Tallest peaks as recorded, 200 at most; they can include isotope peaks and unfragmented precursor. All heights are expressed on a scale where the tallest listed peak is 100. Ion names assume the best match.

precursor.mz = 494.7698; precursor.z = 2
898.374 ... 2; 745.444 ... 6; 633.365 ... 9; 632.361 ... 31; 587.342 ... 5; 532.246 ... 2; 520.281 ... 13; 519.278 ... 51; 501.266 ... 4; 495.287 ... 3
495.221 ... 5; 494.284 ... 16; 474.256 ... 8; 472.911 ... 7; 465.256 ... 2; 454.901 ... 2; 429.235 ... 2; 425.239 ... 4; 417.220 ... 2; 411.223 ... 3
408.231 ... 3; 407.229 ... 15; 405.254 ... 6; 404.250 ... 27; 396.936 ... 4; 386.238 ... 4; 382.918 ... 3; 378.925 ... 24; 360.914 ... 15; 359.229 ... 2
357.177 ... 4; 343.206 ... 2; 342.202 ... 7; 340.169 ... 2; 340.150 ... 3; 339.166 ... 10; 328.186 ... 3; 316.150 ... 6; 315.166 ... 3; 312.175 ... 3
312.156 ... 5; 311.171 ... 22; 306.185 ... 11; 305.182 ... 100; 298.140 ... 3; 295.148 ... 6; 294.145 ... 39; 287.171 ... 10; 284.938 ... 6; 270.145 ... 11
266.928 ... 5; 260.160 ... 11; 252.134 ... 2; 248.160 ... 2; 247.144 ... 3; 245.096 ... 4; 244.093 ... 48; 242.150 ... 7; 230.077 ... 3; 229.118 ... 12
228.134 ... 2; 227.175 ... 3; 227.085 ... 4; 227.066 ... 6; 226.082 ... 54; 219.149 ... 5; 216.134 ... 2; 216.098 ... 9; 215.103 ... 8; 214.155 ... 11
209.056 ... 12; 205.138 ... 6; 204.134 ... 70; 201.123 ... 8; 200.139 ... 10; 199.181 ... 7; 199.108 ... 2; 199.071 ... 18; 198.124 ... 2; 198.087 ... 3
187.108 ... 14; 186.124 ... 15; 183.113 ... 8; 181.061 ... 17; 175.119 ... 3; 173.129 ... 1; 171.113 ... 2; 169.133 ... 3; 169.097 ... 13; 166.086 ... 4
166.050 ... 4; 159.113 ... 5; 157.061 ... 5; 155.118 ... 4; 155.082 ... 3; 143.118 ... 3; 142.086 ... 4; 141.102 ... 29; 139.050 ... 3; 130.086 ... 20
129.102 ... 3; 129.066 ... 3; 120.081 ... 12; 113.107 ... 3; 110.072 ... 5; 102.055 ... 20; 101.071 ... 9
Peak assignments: -
Suggested sequence: none found
Precursor neutral mass: 987.525 Da

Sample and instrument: organism=Rattus norvegicus. The sample: method: nanoLC-MS/MS, data-dependent acquisition, label-free. For digestion, trypsin was used.